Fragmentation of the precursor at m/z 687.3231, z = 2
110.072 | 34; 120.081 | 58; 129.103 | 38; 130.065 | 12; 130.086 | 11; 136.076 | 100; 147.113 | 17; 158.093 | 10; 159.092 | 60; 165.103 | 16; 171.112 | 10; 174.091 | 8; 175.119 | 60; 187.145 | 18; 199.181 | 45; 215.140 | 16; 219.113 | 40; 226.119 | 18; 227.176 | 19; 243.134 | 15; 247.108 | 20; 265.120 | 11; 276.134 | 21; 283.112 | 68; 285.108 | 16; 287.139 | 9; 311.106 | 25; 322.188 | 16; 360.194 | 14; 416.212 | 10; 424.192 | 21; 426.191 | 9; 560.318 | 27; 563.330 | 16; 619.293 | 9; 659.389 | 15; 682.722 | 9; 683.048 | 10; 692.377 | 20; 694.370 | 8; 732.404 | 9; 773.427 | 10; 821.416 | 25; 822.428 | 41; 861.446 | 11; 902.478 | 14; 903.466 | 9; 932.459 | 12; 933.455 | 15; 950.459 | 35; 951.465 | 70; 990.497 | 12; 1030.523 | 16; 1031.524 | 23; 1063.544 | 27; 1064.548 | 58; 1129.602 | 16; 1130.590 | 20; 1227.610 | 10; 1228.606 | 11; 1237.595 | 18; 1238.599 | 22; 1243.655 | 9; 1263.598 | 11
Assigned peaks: 175.119 -> y_1 +R; 322.188 -> y_2 +F; 563.330 -> y_4 +QI; 692.377 -> y_5 +E; 821.416 -> y_6 +E; 950.459 -> y_7 +E; 1063.544 -> y_8 +L; 311.106 -> b_2 +M[Oxidation]Y; 424.192 -> b_3 +L; 158.093 -> y_1-17; 247.108 -> b_2-64; 360.194 -> b_3-64; 283.112 -> a_2; 120.081 -> Imm-F; 136.076 -> Imm-Y
Proposed peptides:
1. M[Oxidation]YLEEEQIFR | confident, 99%
Formula: C61H92N14O20S
Monoisotopic mass: 1372.6333 Da
Share of listed intensity explained: 35%
Bonds covered: 7 of 9
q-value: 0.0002
Order not shown by the fragments: M1-Y2, Q7-I8

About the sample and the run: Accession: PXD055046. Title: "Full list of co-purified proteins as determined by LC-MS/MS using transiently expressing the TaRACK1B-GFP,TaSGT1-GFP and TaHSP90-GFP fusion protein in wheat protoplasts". Taxon: Triticum aestivum. Experimental condition: material: protoplasts; genotype: transient expression of TaSGT1-GFP; treatment: bait TaSGT1-GFP; time: 16 h after transfection; extract: immunoprecipitation eluate. Protein cleavage by trypsin. Fragmentation mode: HCD.